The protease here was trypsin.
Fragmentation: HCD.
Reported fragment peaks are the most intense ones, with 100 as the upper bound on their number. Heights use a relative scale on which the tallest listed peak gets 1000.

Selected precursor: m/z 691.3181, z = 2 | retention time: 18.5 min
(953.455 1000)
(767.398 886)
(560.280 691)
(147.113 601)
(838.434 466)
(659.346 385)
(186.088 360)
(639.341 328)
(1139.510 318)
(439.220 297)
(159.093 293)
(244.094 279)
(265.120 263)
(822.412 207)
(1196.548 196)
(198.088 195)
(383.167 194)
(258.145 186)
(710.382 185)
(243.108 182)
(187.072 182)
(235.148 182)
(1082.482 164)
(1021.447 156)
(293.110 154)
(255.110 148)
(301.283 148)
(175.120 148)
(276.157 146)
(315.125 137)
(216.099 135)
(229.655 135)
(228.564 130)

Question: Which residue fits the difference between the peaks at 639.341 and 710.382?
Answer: The interval measures 71.041 and matches alanine (A), residue mass 71.037.

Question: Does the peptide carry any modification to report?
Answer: Yes, record deamidation on N7.

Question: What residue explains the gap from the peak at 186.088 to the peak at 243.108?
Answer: The two peaks differ by 57.020; this matches glycine (G), residue mass 57.021.

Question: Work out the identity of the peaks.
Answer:
147.113: y1 +K
276.157: y2 +E
439.220: y3 +Y
639.341: y5 +SL
710.382: y6 +A
767.398: y7 +G
838.434: y8 +A
953.455: y9 +N(+0.98)
1139.510: y11 +GE
1196.548: y12 +G
186.088: b3 +GGA
243.108: b4 +G
258.145: y2-H2O
187.072: int GE
198.088: int GAS-H2O
216.099: int GAS
244.094: int GGE

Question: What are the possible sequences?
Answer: GGAGGEN(+0.98)AGASLYEK [99%]

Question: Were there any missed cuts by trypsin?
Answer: Missed sites: 0.

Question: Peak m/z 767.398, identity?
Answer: The peak at m/z 767.398 is assigned to y7, which represents the last 7 residues (GASLYEK), charge 1+.